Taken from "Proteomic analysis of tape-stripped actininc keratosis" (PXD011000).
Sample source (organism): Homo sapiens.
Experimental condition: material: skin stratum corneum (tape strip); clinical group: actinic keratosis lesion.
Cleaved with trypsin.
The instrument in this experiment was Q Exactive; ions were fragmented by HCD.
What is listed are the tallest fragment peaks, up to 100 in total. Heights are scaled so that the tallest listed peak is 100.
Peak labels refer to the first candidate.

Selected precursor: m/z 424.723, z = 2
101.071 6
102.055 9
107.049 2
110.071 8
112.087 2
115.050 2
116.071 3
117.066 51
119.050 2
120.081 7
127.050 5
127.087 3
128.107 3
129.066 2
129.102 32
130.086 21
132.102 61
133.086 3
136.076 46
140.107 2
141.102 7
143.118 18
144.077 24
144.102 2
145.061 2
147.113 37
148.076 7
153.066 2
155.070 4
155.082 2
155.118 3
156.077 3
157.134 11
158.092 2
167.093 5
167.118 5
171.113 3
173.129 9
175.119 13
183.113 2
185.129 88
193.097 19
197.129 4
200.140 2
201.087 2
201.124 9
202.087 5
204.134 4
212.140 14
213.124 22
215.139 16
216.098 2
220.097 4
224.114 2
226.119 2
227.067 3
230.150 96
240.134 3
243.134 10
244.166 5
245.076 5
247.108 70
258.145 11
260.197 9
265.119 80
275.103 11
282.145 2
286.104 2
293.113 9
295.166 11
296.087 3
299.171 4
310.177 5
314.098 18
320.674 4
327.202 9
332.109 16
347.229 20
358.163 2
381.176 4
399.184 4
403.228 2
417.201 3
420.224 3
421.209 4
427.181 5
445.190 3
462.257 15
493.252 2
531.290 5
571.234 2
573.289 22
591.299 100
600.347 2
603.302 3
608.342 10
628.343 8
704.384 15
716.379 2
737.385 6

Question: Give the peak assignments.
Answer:
Imm-E	102.055
a1	117.066
y1-18	129.102
y1-17	130.086
b1	145.061
y1	147.113
a2	230.150
b2-18	240.134
b2	258.145
y2	260.197
int. EDS-18	314.098
int. EDS	332.109
y3	347.229
int. IED	358.163
y4	462.257
b5-18	571.234
y5-18	573.289
y5	591.299
y6	704.384

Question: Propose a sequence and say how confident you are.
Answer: (+57.02)-SIEDSIK - probable, 85%